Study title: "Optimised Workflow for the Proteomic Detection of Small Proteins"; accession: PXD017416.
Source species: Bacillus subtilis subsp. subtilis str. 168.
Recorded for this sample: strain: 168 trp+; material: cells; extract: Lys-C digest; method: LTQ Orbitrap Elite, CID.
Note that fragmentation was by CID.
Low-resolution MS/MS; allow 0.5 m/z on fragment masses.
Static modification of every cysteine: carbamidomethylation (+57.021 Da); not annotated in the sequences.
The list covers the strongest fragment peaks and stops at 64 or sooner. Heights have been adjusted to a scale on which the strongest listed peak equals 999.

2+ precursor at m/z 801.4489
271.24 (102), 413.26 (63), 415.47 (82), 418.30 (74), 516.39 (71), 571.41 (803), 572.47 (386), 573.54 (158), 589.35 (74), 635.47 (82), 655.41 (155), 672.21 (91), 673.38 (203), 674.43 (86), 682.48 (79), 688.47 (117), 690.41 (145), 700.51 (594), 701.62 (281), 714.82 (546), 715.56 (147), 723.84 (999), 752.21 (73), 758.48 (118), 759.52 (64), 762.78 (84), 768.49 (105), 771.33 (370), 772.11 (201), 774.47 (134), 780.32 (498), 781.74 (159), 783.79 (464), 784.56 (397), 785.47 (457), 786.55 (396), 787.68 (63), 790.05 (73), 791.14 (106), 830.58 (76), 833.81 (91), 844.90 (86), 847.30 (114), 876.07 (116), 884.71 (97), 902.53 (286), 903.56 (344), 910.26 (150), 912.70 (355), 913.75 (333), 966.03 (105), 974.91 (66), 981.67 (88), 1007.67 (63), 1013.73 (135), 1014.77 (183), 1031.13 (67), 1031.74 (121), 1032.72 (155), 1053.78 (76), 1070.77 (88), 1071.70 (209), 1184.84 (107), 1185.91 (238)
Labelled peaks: 571.41: y5; 700.51: y6 +E; 912.70: y8 +IV; 1013.73: y9 +T; 1070.77: y10 +G; 1184.84: y11 +N; 723.84: y14 2+ +GGF; 271.24: b3 +(carb)-LGG; 418.30: b4 +F; 589.35: b6 +NG; 690.41: b7 +T; 902.53: b9 +IV; 1031.74: b10 +E; 682.48: y6-H2O; 1053.78: y10-NH3; 673.38: b7-NH3; 785.47: b8-H2O; 572.47: y5 iso1; 674.43: b7-NH3 iso1; 701.62: y6 iso1
Best candidate: (carb)-LGGFNGTIVEPTILK
Reliability: likely
Observed mass: 1600.883 Da